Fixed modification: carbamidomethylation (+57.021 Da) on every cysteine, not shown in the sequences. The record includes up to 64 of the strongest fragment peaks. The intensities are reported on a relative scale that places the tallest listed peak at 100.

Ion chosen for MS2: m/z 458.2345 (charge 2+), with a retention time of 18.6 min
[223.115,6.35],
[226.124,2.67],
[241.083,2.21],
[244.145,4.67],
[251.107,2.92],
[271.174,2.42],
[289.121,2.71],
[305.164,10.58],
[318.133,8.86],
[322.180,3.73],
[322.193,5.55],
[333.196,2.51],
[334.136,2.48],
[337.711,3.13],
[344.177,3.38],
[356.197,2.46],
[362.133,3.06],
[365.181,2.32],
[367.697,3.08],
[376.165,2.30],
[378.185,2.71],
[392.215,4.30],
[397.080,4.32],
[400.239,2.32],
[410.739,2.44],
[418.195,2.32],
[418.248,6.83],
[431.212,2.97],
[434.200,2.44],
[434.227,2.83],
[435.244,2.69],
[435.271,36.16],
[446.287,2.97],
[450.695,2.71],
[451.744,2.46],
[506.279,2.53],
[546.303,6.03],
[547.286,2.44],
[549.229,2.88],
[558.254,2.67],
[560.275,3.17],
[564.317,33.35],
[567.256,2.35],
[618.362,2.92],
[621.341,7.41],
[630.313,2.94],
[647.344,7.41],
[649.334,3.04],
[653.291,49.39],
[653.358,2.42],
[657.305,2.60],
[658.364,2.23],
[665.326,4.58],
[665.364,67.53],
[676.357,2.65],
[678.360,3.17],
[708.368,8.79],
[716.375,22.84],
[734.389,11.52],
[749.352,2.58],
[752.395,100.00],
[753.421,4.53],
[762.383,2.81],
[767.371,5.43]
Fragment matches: b2 = 251.107; y2-NH3 = 305.164; int(STE) = 318.133; y2 = 322.193; b3-H2O = 334.136; y6-H2O^2 = 367.697; y3-NH3 = 418.248; int(STEL) = 431.212; y3 = 435.271; y4-H2O = 546.303; y4-NH3 = 547.286; y4 = 564.317; y5-H2O = 647.344; y5 = 665.364; y6-H2O = 734.389; y6 = 752.395
Proposed peptide: YSTELFR 0.99
Elemental formula: C42H62N10O13
Theoretical neutral mass: 914.4498 Da
Intensity explained: 58%
Bond coverage: 5 of 6
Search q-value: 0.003
Observed mass: 914.454 Da
Cleavage: one end was not made by the enzyme
Residues the ladder does not order: F6-R7

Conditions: enzyme=trypsin. Data acquired on timsTOF Pro.